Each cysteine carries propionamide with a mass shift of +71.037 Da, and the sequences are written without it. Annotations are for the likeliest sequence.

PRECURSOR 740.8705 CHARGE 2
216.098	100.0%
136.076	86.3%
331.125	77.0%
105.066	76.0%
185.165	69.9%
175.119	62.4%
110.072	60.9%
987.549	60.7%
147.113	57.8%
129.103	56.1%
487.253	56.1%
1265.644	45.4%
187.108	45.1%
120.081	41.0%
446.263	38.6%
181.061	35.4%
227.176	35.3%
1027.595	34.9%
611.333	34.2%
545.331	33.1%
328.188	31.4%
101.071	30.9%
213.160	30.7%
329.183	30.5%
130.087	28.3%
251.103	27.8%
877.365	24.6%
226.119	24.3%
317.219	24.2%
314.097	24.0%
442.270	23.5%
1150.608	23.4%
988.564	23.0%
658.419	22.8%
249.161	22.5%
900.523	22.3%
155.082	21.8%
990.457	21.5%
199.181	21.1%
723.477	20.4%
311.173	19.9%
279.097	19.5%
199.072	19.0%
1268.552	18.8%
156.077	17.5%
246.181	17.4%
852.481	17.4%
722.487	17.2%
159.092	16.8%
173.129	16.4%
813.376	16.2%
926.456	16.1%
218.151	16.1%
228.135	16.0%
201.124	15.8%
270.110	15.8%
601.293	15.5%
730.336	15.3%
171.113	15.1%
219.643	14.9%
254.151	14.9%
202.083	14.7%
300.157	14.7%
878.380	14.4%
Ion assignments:
  147.113 y1 +K
  246.181 y2 +V
  317.219 y3 +A
  446.263 y4 +E
  545.331 y5 +V
  658.419 y6 +I
  900.523 y8 +NQ
  987.549 y9 +S
  1150.608 y10 +Y
  1265.644 y11 +D
  216.098 b2 +SQ
  331.125 b3 +D
  129.103 y1-H2O
  130.087 y1-NH3
  199.072 b2-NH3
  314.097 b3-NH3
  300.157 int. VEA
  101.071 imm. Q
  136.076 imm. Y
Sequence: SQDYSNQIVEAVK
ID confidence: 0.99
Alternatives: n/a
Mods: none; Theoretical neutral mass: 1479.7205 Da; Precursor error: +4.0 ppm; Explained intensity: 39%; Bond coverage: 10 of 12; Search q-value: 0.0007; Measured neutral mass: 1479.726 Da; Peptide ends: one end was not made by the enzyme

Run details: Enzyme used for proteolysis: trypsin. Analysis was carried out on Q Exactive.